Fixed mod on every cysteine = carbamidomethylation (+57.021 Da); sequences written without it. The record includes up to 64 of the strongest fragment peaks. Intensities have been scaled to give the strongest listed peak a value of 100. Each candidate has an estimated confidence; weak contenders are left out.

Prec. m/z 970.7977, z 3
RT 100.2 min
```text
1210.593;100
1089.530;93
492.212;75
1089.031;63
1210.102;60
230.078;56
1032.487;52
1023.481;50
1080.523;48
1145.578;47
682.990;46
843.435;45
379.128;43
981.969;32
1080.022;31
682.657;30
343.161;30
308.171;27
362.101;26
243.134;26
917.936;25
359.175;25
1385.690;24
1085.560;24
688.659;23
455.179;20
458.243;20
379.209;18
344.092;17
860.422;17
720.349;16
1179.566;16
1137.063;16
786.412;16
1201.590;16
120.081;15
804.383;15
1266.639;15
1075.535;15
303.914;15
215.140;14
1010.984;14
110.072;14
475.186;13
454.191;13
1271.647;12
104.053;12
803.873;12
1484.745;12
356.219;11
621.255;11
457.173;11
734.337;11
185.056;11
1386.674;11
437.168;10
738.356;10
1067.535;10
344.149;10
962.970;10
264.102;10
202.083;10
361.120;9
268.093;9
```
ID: VAHAKEENLSMHQMLDQTLLELNN(+0.98)M
Probability: 0.45
Not ruled out: VAHAKEENLSMHQMLDQTLLELN(+0.98)NM 0.35
The peaks do not settle the modification site.
Neutral mass: 2909.371 Da
Peak annotations, taking the likeliest candidate: 379.128 = y3, 492.212 = y4, 621.255 = y5, 734.337 = y6, 308.171 = b3, 379.209 = b4, 1210.593 = b11, 738.356 = b13^2, 803.873 = b14^2, 860.422 = b15^2, 917.936 = b16^2, 981.969 = b17^2, 1032.487 = b18^2, 1089.031 = b19^2, 1145.578 = b20^2, 1210.102 = b21^2, 1266.639 = b22^2, 361.120 = y3-H2O, 362.101 = y3-NH3, 475.186 = y4-NH3, 1023.481 = b18-H2O^2, 1080.022 = b19-H2O^2, 1080.523 = b19-NH3^2, 1137.063 = b20-NH3^2, 1201.590 = b21-NH3^2, 202.083 = int NN(+0.98)-CO, 215.140 = int TL, 230.078 = int NN(+0.98), 243.134 = int LE, 343.161 = int LNN(+0.98), 356.219 = int LLE, 104.053 = imm(M), 110.072 = imm(H), 1089.530 = b19^2 iso1

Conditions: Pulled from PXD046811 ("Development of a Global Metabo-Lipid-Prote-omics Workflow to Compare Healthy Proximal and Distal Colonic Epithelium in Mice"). The sample was prepared from Mus musculus. The sample: genotype: wild type; health: healthy. Enzymatic digestion was performed using trypsin. Acquired on Q Exactive HF-X with HCD.